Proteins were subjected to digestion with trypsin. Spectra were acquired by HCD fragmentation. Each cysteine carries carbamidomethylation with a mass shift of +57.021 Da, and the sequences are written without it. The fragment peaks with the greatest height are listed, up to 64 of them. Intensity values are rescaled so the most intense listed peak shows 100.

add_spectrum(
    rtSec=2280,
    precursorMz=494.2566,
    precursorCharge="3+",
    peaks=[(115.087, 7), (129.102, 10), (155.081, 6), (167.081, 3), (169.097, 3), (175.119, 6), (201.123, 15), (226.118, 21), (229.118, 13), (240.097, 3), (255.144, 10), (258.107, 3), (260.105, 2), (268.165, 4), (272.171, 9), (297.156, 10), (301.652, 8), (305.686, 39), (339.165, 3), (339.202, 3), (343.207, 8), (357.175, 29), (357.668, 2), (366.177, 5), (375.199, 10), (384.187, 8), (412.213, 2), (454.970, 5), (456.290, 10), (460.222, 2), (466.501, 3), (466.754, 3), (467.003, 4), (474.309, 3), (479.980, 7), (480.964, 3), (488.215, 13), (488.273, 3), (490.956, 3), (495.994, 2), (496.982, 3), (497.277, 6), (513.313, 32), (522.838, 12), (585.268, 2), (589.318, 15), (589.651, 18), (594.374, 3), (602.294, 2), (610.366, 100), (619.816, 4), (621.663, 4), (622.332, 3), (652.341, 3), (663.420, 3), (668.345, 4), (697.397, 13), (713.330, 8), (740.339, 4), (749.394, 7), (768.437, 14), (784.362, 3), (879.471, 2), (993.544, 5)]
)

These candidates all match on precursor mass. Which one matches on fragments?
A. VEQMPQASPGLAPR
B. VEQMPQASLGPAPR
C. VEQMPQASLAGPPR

A, peptide VEQMPQASPGLAPR.

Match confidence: almost certain
Interpreted peaks:
| m/z | ion |
|---|---|
| 175.119 | y1 |
| 272.171 | y2 |
| 343.207 | y3 |
| 456.290 | y4 |
| 513.313 | y5 |
| 610.366 | y6 |
| 305.686 | y6++ |
| 697.397 | y7 |
| 768.437 | y8 |
| 993.544 | y10 |
| 497.277 | y10++ |
| 229.118 | b2 |
| 357.175 | b3 |
| 488.215 | b4 |
| 585.268 | b5 |
| 713.330 | b6 |
| 784.362 | b7 |
| 255.144 | y2-NH3 |
| 879.471 | y9-NH3 |
| 488.273 | y10-H2O++ |
| 339.165 | b3-H2O |
| 201.123 | a2 |
| 460.222 | a4 |
| 155.081 | int. PG |
| 169.097 | int. AP |
| 226.118 | int. PQ |
| 240.097 | int. EQ-H2O |
| 258.107 | int. EQ |
| 260.105 | int. QM |
| 268.165 | int. PGL |
| 297.156 | int. PQA |
| 339.202 | int. PGLA |
| 384.187 | int. PQAS |